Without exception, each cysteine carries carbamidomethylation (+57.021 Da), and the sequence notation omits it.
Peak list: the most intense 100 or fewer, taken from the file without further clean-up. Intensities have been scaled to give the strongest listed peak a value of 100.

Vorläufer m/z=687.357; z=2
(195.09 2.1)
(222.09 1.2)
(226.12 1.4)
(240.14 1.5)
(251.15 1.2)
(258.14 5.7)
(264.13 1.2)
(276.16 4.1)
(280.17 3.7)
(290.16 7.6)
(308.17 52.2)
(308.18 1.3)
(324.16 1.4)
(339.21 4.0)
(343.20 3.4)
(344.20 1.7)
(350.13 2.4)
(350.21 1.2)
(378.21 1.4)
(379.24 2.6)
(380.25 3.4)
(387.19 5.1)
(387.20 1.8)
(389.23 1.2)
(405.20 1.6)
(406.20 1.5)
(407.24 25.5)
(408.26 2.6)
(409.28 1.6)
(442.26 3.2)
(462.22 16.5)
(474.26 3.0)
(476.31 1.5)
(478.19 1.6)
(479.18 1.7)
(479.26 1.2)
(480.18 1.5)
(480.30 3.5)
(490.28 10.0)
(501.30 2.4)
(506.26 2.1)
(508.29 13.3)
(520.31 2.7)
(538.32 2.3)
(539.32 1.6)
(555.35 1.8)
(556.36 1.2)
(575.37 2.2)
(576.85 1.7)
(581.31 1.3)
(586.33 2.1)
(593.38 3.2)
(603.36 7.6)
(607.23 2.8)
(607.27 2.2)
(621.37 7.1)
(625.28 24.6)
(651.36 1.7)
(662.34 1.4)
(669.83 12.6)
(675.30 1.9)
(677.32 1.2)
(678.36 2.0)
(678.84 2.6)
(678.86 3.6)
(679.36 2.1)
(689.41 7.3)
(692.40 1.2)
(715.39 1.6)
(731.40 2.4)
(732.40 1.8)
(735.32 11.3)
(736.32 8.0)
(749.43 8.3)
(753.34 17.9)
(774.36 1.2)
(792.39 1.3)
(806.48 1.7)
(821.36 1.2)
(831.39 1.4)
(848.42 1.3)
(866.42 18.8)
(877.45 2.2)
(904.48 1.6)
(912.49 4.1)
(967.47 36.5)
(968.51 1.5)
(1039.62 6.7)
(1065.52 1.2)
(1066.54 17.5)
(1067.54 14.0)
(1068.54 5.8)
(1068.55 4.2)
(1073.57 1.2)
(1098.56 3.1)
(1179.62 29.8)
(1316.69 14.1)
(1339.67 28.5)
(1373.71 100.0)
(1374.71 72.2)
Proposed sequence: GHLVTLQYGEEK 99%
Modifications: none
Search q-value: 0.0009
From protein: Large ribosomal subunit protein bL25 (rplY, B8GZU9)
Residues: 60-71
Protein's organism: Caulobacter vibrioides
Specificity: one end was not made by the enzyme
Annotated peaks: b_2 195.09 | y_2-18 258.14 | y_2 276.16 | a_3 280.17 | b_3-18 290.16 | b_3 308.17 | internal TLQ 343.20 | internal TLQ isotope 344.20 | a_4 379.24 | y_3-18 387.19 | b_4-18 389.23 | y_3 405.20 | b_4 407.24 | internal VTLQ 442.26 | y_4 462.22 | internal QYGE 478.19 | internal YGEE 479.18 | a_5 480.30 | b_5-18 490.28 | internal TLQY 506.26 | b_5 508.29 | y_10-18^2 581.31 | a_6 593.38 | b_6-18 603.36 | y_5-18 607.27 | b_6 621.37 | y_5 625.28 | precursor-18^2 678.36 | precursor-17^2 678.84 | y_6-18 735.32 | y_6-18 isotope 736.32 | b_7 749.43 | y_6 753.34 | y_7-18 848.42 | y_7 866.42 | b_8 912.49 | y_8 967.47 | y_9 1066.54 | y_9 isotope 1067.54 | y_9 2nd isotope 1068.54 | y_9 2nd isotope 1068.55 | b_10 1098.56 | y_10 1179.62 | y_11 1316.69 | precursor 1373.71 | precursor isotope 1374.71

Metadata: The sample analysed here came from Caulobacter vibrioides NA1000. Experimental condition: strain: NA1000; material: whole cells. The protein sample was treated with trypsin for digestion. Instrument: timsTOF Pro.